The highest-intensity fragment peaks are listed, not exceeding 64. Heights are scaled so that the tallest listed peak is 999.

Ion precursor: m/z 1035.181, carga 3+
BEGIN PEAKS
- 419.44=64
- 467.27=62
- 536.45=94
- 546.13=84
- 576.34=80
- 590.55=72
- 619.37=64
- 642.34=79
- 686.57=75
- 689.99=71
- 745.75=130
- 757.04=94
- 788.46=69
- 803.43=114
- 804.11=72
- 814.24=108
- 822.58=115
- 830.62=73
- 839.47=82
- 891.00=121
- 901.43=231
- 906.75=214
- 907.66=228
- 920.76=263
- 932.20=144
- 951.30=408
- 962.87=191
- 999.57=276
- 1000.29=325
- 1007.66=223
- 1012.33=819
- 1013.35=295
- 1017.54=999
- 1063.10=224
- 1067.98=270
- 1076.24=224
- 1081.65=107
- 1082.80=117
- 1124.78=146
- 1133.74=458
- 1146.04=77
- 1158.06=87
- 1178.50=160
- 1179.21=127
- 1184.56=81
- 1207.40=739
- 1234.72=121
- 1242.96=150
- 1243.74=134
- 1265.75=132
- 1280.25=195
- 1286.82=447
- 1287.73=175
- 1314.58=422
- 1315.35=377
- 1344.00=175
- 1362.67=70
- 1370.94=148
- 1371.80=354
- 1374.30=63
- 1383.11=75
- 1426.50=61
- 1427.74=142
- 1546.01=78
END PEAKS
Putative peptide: AYQISQFDQPIGENGYIDIEVDGETK(+8.01)R(+10.01) - fairly confident, 90%
PTMs: a heavy SILAC label on K26 and a heavy SILAC label on R27
Elemental formula: C123[13C]12H205N29[15N]6O48
Monoisotopic mass: 3102.4901 Da
Share of listed intensity explained: 34%
Cleavages seen: 11 of 26
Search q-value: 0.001
Protein match: Aspartyl/glutamyl-tRNA(Asn/Gln) amidotransferase subunit B (gatB, A6QIC7)
Location: 89-115
Taxon: Staphylococcus aureus
Peak labels: 822.58 y7, 951.30 y8 +E, 757.04 y13^2, 814.24 y14^2 +N, 1012.33 y18^2, 1076.24 y19^2 +Q, 1133.74 y20^2 +D, 1207.40 y21^2 +F, 1314.58 y23^2 +SQ, 1081.65 b9, 1178.50 b10 +P, 962.87 b17^2, 1124.78 y20-H2O^2, 1383.11 b25-H2O^2, 906.75 b16^2 or y16^2

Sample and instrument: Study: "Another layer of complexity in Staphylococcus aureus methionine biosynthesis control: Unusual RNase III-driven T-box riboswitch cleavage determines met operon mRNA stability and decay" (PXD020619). Biological source: Staphylococcus aureus subsp. aureus str. Newman. Recorded for this sample: strain: Newman; material: cells; medium: chemically defined medium without methionine; treatment: methionine addition after methionine deprivation; dose: 10 mM methionine. Enzyme: trypsin. Low-resolution MS/MS; allow 0.5 m/z on fragment masses.